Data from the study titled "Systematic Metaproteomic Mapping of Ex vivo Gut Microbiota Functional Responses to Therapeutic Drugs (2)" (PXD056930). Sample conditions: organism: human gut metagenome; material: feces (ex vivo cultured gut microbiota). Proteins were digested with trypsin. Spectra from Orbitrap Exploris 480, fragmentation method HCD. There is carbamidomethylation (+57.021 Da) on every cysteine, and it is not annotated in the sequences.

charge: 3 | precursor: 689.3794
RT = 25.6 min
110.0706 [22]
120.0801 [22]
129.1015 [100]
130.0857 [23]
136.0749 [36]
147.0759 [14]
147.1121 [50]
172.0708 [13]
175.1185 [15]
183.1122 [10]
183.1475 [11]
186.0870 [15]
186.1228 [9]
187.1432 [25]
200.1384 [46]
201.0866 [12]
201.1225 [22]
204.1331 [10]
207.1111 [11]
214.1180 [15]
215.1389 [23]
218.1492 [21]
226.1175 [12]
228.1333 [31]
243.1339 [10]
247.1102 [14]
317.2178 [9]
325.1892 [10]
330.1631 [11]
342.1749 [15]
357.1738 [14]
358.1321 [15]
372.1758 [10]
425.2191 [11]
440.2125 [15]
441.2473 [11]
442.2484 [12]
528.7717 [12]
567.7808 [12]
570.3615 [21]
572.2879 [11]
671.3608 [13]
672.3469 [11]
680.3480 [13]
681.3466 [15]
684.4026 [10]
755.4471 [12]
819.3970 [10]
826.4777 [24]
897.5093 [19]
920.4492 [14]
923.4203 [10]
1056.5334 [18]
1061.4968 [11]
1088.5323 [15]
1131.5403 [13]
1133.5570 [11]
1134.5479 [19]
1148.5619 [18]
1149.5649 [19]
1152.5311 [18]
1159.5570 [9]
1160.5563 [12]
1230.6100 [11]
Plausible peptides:
1. LTDLQQKDNLAAANPQVVK: confident, 99%
Modified residues: none; Precursor error: -0.2 ppm; Share of listed intensity explained: 36%; Bonds covered: 9 of 18; Measured neutral mass: 2065.116 Da
Matched peaks: y1-H2O 129.1015 | y1 147.1121 | a2 187.1432 | y8 826.4777 | b2 215.1389 | y1-NH3 130.0857 | y5 570.3615 | y9 897.5093 | b9 1056.5334 | b6-H2O 681.3466 | internal AAA 214.1180 | internal DLQ 357.1738 | b9++ 528.7717 | y7 755.4471 | b3 330.1631 | internal PQV 325.1892 | y6 684.4026